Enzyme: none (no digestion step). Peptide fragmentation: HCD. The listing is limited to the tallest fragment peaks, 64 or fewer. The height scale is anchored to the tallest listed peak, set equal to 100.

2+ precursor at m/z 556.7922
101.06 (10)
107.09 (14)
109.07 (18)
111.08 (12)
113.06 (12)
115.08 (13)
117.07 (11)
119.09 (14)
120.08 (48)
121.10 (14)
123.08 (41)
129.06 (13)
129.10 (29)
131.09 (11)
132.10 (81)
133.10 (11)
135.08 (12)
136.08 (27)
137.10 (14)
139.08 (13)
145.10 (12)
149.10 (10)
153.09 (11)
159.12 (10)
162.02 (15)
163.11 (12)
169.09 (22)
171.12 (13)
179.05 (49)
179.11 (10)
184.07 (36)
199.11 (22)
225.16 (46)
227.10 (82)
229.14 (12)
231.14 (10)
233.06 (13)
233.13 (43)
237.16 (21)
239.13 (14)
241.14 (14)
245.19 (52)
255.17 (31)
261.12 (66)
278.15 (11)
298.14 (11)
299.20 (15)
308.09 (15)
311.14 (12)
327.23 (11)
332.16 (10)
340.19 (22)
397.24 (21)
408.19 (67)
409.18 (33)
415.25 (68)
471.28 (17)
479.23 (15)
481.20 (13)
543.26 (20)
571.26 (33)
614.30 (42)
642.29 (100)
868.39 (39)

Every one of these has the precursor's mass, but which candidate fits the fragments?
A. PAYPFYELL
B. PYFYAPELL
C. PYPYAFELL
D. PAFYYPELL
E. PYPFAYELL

Answer: B
Counting the matched b and y ions gives 4 for A, 8 for B, 4 for C, 6 for D and 4 for E.

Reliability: almost certain, 99%
Identified fragments: imm F 120.08; y1 132.10; imm Y 136.08; a2 233.13; y2 245.19; b2 261.12; int(APE) 298.14; int(YAP) 332.16; int(PEL) 340.19; b3 408.19; y4 471.28; int(FYAP) 479.23; a4 543.26; b4 571.26; a5 614.30; b5 642.29; b7 868.39